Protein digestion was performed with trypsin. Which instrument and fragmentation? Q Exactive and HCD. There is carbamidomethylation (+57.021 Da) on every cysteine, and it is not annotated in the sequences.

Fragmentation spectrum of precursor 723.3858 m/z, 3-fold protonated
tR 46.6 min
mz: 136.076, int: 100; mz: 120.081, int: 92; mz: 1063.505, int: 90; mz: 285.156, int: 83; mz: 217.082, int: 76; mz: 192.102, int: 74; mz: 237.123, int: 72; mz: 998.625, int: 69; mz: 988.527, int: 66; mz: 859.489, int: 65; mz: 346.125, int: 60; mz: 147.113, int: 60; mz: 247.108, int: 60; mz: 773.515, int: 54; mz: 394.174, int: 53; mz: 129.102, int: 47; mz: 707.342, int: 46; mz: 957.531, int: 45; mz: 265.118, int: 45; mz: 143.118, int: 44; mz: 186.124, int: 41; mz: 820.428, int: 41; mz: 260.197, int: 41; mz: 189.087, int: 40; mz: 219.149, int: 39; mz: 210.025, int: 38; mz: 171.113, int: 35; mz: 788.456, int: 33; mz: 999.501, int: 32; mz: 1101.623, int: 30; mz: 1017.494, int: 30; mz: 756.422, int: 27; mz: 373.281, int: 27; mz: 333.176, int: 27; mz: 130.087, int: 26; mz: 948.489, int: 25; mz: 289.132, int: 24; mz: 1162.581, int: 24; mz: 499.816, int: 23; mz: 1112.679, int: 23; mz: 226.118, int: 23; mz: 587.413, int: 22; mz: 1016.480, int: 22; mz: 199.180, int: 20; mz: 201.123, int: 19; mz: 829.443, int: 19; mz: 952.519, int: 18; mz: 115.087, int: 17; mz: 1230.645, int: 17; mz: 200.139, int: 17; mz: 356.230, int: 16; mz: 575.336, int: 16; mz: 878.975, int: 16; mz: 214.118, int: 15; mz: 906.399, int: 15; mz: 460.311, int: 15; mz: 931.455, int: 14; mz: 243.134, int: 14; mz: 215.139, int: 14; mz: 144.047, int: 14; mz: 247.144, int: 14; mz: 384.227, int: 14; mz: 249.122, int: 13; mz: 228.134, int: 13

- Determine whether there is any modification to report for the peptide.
  No, none.

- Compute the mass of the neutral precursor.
  M = (m/z − 1.00728) × 3 = 2167.136 Da.

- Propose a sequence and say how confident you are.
  1) YTFVEQCKNPQSVTILIK (almost certain, 99%)

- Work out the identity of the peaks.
  120.081: immonium F, 129.102: y1-H2O, 130.087: y1-NH3, 136.076: immonium Y, 147.113: y1, 237.123: a2, 247.108: b2-H2O, 260.197: y2, 265.118: b2, 373.281: y3, 394.174: b3-H2O, 499.816: y9++, 587.413: y5, 756.422: y13-NH3++, 773.515: y7, 829.443: y14++, 952.519: y16++, 998.625: y9
Another precursor seems to contribute: GLNVDQLNM(ox)LGEK (2+), giving 171.113: b2, 285.156: b3, 333.176: y3, 384.227: b4, 707.342: y6, 820.428: y7, 1063.505: y9, 1162.581: y10